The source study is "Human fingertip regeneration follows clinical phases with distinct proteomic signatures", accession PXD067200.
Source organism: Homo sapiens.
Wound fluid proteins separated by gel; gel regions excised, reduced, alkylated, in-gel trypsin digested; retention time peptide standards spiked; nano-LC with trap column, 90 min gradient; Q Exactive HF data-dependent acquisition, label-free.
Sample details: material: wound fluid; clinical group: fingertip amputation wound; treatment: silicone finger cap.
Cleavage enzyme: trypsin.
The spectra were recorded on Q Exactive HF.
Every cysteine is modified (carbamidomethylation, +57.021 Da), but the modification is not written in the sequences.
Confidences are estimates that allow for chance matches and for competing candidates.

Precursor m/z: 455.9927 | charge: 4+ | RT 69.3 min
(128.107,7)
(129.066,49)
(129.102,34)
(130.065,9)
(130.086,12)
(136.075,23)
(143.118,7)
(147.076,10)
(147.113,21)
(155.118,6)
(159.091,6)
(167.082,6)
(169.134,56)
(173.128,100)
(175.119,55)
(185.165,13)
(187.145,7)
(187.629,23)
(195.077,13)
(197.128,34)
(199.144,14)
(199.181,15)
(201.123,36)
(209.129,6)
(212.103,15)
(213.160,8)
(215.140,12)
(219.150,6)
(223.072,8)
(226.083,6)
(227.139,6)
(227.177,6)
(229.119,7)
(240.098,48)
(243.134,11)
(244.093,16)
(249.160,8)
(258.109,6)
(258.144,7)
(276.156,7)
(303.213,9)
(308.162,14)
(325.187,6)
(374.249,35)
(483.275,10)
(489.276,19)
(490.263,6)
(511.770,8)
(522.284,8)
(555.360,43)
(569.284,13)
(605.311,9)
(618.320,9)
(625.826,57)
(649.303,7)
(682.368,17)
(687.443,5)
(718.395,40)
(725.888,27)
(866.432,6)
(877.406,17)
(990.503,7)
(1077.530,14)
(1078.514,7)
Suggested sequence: EQLSLLDRFTEDAKR
Estimated confidence: 99%
Molecular formula: C78H129N23O27
Error: -0.6 ppm
Explained intensity: 29%
Protein: Alpha-1-antichymotrypsin (SERPINA3, P01011)
Protein positions: 145-159
Neutral mass: 1819.942 Da
Order not shown by the fragments: E1-Q2, F9-T10
Peak identities:
(128.107,7) (none)
(129.066,49) (none)
(129.102,34) (none)
(130.065,9) (none)
(130.086,12) (none)
(136.075,23) (none)
(143.118,7) (none)
(147.076,10) (none)
(147.113,21) (none)
(155.118,6) (none)
(159.091,6) (none)
(167.082,6) (none)
(169.134,56) (none)
(173.128,100) (none)
(175.119,55) (y1+)
(185.165,13) (none)
(187.145,7) (none)
(187.629,23) (y3++)
(195.077,13) (none)
(197.128,34) (none)
(199.144,14) (none)
(199.181,15) (none)
(201.123,36) (none)
(209.129,6) (none)
(212.103,15) (none)
(213.160,8) (none)
(215.140,12) (none)
(219.150,6) (none)
(223.072,8) (none)
(226.083,6) (none)
(227.139,6) (none)
(227.177,6) (none)
(229.119,7) (none)
(240.098,48) (b2-H2O+)
(243.134,11) (none)
(244.093,16) (none)
(249.160,8) (none)
(258.109,6) (b2+)
(258.144,7) (none)
(276.156,7) (none)
(303.213,9) (y2+)
(308.162,14) (none)
(325.187,6) (none)
(374.249,35) (y3+)
(483.275,10) (none)
(489.276,19) (y4+)
(490.263,6) (none)
(511.770,8) (y8++)
(522.284,8) (none)
(555.360,43) (none)
(569.284,13) (y9++)
(605.311,9) (none)
(618.320,9) (y5+)
(625.826,57) (y10++)
(649.303,7) (none)
(682.368,17) (y11++)
(687.443,5) (none)
(718.395,40) (none)
(725.888,27) (y12++)
(866.432,6) (y7+)
(877.406,17) (none)
(990.503,7) (none)
(1077.530,14) (none)
(1078.514,7) (none)